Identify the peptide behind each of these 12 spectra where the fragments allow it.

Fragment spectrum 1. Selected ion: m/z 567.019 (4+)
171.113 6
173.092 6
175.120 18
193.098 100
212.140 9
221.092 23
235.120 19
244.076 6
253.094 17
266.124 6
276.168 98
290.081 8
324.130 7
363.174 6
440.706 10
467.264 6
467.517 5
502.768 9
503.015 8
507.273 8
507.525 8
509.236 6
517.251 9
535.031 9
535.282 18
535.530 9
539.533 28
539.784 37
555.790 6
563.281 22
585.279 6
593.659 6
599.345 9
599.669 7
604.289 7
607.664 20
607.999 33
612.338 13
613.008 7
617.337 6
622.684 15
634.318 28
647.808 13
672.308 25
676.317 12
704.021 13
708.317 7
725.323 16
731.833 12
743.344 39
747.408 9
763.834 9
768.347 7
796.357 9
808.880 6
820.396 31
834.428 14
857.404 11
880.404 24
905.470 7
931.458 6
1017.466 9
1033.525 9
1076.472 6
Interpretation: GYLGPPHQGPPM[+15.9949]HHASGHDTR
Estimated probability: 90%
Molecular formula: C97H141N33O29S
Intensity explained: 46%
From protein: Cleavage stimulation factor subunit 2 tau variant (CSTF2T, Q9H0L4)
Identified fragments:
- LG internal, 171.113
- y1, 175.120
- a2, 193.098
- b2, 221.092
- PH internal, 235.120
- HD internal, 253.094
- HQ internal, 266.124
- y2, 276.168
- y7-H2O(2+), 363.174
- y8(2+), 440.706
- y9(2+), 509.236
- PPHQG internal, 517.251
- y5, 585.279
- y6, 672.308
- y13-CH4SO(2+), 676.317
- y13(2+), 708.317
- y7, 743.344
- y14-NH3(2+), 763.834
- y8, 880.404
- y9, 1017.466

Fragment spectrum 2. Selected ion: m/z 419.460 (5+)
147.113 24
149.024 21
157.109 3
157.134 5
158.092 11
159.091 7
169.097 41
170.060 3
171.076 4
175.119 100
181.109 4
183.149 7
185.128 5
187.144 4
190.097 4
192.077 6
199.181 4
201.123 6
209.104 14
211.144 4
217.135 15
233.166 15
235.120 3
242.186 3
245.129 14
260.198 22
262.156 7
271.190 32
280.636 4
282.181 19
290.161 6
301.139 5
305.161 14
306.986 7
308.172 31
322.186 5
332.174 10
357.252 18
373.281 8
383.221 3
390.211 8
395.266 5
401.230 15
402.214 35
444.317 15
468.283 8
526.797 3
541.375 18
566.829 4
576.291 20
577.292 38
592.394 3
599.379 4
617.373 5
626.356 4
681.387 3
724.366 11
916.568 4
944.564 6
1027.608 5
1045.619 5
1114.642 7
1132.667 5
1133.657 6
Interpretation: VAHPIRPKPPSATSIPAILK
Estimated probability: 90%
Molecular formula: C97H165N27O24
Intensity explained: 25%
From protein: Pre-mRNA-processing factor 19 (PRPF19, Q9UMS4)
Identified fragments:
- y1, 147.113
- y3(2+), 187.144
- y2-H2O, 242.186
- y2, 260.198
- y5(2+), 271.190
- IPA internal, 282.181
- b3-H2O, 290.161
- b3, 308.172
- y3, 373.281
- IPAI internal, 395.266
- y4, 444.317
- y5, 541.375
- PIRPK internal, 592.394

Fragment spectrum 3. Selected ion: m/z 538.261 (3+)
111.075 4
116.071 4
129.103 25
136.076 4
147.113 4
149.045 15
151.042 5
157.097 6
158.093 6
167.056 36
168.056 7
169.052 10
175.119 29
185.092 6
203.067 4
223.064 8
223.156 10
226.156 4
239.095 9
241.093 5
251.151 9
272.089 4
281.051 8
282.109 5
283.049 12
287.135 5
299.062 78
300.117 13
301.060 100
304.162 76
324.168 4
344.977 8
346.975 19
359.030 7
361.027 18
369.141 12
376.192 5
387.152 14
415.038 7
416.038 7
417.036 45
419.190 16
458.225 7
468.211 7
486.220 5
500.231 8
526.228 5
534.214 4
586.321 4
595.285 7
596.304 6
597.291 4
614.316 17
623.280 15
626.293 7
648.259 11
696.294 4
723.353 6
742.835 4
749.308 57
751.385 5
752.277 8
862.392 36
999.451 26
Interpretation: KPSDSVHITNDDER
Estimated probability: 99%
Molecular formula: C65H105N21O27
Intensity explained: 41%
From protein: Structural maintenance of chromosomes flexible hinge domain-containing protein 1 (SMCHD1, A6NHR9)
Identified fragments:
- b3(2+), 157.097
- y1-NH3, 158.093
- y1, 175.119
- b2, 226.156
- PSD-H2O internal, 282.109
- y2-NH3, 287.135
- PSD internal, 300.117
- y2, 304.162
- SVH internal, 324.168
- b7(2+), 376.192
- PSDS internal, 387.152
- y3, 419.190
- PSDSV internal, 486.220
- y8(2+), 500.231
- y4, 534.214
- a6, 586.321
- b6-H2O, 596.304
- b6-NH3, 597.291
- b6, 614.316
- PSDSVH internal, 623.280
- y5, 648.259
- y13(2+), 742.835
- y6, 749.308
- y7, 862.392
- y8, 999.451

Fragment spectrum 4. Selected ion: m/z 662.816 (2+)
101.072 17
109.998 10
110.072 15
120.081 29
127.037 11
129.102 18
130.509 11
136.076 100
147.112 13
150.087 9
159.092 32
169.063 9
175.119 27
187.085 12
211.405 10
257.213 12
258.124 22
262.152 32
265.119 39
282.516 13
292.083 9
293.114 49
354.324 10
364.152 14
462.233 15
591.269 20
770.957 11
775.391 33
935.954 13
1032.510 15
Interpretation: YEAWLAEAESR
Estimated probability: 99%
Molecular formula: C59H85N15O20
Intensity explained: 63%
From protein: Cdc42-interacting protein 4 (TRIP10, Q15642)
Identified fragments:
- imm Y, 136.076
- imm W, 159.092
- y1, 175.119
- AW internal, 258.124
- y2, 262.152
- a2, 265.119
- b2, 293.114
- b3, 364.152
- y4, 462.233
- y5, 591.269
- y7, 775.391
- y9, 1032.510

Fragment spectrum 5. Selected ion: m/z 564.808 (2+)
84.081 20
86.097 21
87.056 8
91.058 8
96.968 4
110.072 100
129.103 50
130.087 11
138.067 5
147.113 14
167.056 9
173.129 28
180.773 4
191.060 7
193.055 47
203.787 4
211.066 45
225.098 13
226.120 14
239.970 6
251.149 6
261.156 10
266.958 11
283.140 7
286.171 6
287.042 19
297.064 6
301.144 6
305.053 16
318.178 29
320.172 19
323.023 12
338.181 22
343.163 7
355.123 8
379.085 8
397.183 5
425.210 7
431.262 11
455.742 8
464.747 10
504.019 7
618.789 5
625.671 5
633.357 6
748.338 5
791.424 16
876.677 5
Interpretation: SLHSATTIGNK
Estimated probability: 99%
Molecular formula: C47H81N15O17
Intensity explained: 59%
From protein: Host cell factor 1 (HCFC1, P51610)
Identified fragments:
- imm K-NH3, 84.081
- imm L/I, 86.097
- imm N, 87.056
- imm H, 110.072
- y1-H2O, 129.103
- y1-NH3, 130.087
- y1, 147.113
- a2, 173.129
- HS internal, 225.098
- LH internal, 251.149
- y2, 261.156
- y3, 318.178
- b3-H2O, 320.172
- b3, 338.181
- HSAT internal, 397.183
- b4, 425.210
- y4, 431.262
- y9-H2O(2+), 455.742
- y9(2+), 464.747
- y6, 633.357
- y8, 791.424

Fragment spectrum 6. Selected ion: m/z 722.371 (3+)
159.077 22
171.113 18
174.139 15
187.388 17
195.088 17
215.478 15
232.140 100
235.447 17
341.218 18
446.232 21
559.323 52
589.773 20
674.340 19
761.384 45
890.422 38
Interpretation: LGIAVIHGEAQDAESDLVDGR
Estimated probability: 90%
Molecular formula: C91H149N27O34
Intensity explained: 75%
From protein: Phosphoribosyl pyrophosphate synthase-associated protein 2 (PRPSAP2, O60256)
Identified fragments:
- b2, 171.113
- HG internal, 195.088
- y2, 232.140
- GIAV internal, 341.218
- y4, 446.232
- y5, 559.323
- y6, 674.340
- y7, 761.384
- y8, 890.422

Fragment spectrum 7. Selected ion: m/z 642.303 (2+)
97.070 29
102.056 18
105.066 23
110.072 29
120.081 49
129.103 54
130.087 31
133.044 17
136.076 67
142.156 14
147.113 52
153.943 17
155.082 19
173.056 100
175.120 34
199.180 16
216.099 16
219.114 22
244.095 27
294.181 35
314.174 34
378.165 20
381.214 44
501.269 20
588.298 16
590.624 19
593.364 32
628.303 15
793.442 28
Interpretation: DGASC[+57.0215]AELVSFK
Estimated probability: 99%
Molecular formula: C54H86N14O20S
Intensity explained: 60%
From protein: PCI domain-containing protein 2 (PCID2, Q5JVF3)
Identified fragments:
- imm E, 102.056
- imm F, 120.081
- y1-H2O, 129.103
- y1-NH3, 130.087
- imm C(cam), 133.044
- y1, 147.113
- b2, 173.056
- a3, 216.099
- b3, 244.095
- y2, 294.181
- AEL internal, 314.174
- y3, 381.214
- y5, 593.364
- y7, 793.442

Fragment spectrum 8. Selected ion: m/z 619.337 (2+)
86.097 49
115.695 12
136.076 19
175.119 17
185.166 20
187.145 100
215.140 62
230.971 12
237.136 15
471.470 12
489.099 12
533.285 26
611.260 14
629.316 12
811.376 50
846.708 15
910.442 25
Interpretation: TLLVYDMNLR
Estimated probability: 99%
Molecular formula: C55H92N14O16S
Intensity explained: 74%
From protein: THO complex subunit 7 (THOC7, Q6I9Y2)
Identified fragments:
- imm L/I, 86.097
- imm Y, 136.076
- y1, 175.119
- a2, 187.145
- b2, 215.140
- y4, 533.285
- y6, 811.376
- y7, 910.442

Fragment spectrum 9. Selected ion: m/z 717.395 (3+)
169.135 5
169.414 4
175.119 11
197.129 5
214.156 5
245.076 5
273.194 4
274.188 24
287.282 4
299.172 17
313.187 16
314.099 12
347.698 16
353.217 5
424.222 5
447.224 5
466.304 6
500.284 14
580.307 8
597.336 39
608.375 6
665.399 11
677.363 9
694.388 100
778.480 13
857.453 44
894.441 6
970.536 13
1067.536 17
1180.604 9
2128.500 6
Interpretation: EDSAPSKPVVGIIYPPPEVR
Estimated probability: 90%
Molecular formula: C98H156N24O30
Intensity explained: 85%
From protein: Splicing factor 3A subunit 1 (SF3A1, Q15459)
Identified fragments:
- PV-CO internal, 169.135
- y1, 175.119
- PV internal, 197.129
- b2, 245.076
- y2, 274.188
- y5(2+), 299.172
- PSK internal, 313.187
- b3-H2O, 314.099
- y6(2+), 347.698
- PVVG internal, 353.217
- b9-H2O(2+), 447.224
- PVVGI internal, 466.304
- y4, 500.284
- y5-NH3, 580.307
- y5, 597.336
- PSKPVV internal, 608.375
- y6-NH3, 677.363
- y6, 694.388
- y7, 857.453
- y8, 970.536
- b11, 1067.536

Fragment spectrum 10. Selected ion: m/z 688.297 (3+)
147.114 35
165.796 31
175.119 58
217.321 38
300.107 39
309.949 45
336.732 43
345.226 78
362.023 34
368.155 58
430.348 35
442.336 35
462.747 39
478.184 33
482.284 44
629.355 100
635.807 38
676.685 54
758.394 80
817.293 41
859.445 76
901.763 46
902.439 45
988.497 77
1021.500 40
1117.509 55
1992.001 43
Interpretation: ETHMM[+15.9949]GNEEETEFHGLR
Estimated probability: 55%
Runners-up: ETHM[+15.9949]MGNEEETEFHGLR, probability 45%
Positional isomers that this scan does not fully resolve.
From protein: Ribosomal oxygenase 2 (RIOX2, Q8IUF8)
Identified fragments for the leading candidate:
- y1, 175.119
- y3, 345.226
- b3, 368.155
- y4, 482.284
- y5, 629.355
- y6, 758.394
- b7, 817.293
- y7, 859.445
- y8, 988.497
- y9, 1117.509

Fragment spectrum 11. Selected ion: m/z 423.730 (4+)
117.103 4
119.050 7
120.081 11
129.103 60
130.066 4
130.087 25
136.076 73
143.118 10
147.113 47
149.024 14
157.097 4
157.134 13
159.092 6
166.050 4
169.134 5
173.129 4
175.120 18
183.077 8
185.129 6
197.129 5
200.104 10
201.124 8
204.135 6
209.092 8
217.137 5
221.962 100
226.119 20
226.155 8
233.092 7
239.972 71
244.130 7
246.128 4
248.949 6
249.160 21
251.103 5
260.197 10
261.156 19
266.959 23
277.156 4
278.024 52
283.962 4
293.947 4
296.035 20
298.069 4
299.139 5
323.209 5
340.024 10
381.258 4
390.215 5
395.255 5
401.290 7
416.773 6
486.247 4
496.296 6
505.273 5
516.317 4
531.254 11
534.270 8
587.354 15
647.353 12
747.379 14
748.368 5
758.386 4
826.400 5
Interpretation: KPPKPQLMANYYNK
Estimated probability: 90%
Molecular formula: C78H122N20O20S
Intensity explained: 29%
From protein: Eukaryotic translation initiation factor 3 subunit A (EIF3A, Q14152)
Identified fragments:
- y1-H2O, 129.103
- y1-NH3, 130.087
- imm Y, 136.076
- y1, 147.113
- b2, 226.155
- y2-NH3, 244.130
- y2, 261.156
- b3, 323.209
- b7(2+), 395.255
- b9(2+), 496.296

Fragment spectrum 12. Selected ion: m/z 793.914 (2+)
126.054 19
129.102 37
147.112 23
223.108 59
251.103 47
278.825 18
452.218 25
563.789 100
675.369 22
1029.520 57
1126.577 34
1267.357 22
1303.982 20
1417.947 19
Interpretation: SYLPPPEQPSSGSLK
Estimated probability: 90%
Molecular formula: C71H111N17O24
Intensity explained: 76%
From protein: RNA-binding protein 26 (RBM26, Q5T8P6)
Identified fragments:
- y1-H2O, 129.102
- y1, 147.112
- a2, 223.108
- b2, 251.103
- y11(2+), 563.789
- y7, 675.369
- y10, 1029.520
- y11, 1126.577

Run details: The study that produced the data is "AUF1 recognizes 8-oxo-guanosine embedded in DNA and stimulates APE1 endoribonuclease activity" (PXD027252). Sample origin: Homo sapiens. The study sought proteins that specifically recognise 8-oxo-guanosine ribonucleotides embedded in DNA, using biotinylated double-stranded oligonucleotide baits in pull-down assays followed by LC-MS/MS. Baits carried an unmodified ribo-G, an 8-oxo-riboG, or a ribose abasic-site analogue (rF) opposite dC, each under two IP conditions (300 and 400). Sample details: treatment: bait: dsDNA with 8-oxo-riboG. The peptides result from digestion with trypsin. Spectra from Q Exactive, fragmentation method HCD.